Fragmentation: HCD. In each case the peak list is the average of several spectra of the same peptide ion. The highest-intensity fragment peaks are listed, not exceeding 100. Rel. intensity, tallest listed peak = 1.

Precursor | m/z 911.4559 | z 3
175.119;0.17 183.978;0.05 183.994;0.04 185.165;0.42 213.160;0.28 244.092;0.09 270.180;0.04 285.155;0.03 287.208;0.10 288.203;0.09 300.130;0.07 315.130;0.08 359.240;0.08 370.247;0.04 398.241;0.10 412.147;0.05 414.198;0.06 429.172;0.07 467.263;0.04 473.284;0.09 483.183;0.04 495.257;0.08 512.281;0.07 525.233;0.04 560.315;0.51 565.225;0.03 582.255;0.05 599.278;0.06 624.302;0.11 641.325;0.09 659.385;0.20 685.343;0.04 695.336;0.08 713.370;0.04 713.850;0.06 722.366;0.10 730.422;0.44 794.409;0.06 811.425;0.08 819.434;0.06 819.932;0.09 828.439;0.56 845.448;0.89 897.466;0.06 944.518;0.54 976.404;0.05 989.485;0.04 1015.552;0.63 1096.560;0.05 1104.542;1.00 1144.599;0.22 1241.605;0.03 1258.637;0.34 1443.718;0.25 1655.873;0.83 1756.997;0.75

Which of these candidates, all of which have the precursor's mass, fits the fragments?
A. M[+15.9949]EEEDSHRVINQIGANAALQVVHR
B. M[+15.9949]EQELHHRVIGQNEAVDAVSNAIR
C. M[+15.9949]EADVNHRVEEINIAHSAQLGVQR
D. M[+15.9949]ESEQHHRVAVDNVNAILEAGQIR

B

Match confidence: 0.95
What each peak is: 175.119 y1, 185.165 VI-CO internal, 213.160 VI internal, 244.092 NE internal, 270.180 VIG internal, 288.203 y2, 300.130 GQN internal, 315.130 NEA internal, 359.240 y3, 398.241 VIGQ internal, 414.198 NEAV internal, 429.172 GQNE internal, 473.284 y4, 560.315 y5, 659.385 y6, 685.343 y13-NH3++, 713.850 y14-NH3++, 722.366 y14++, 730.422 y7, 819.434 y16-H2O++, 819.932 y16-NH3++, 828.439 y16++, 845.448 y8, 944.518 y9, 1015.552 y10, 1144.599 y11, 1241.605 y12-NH3, 1258.637 y12, 1443.718 y14, 1655.873 y16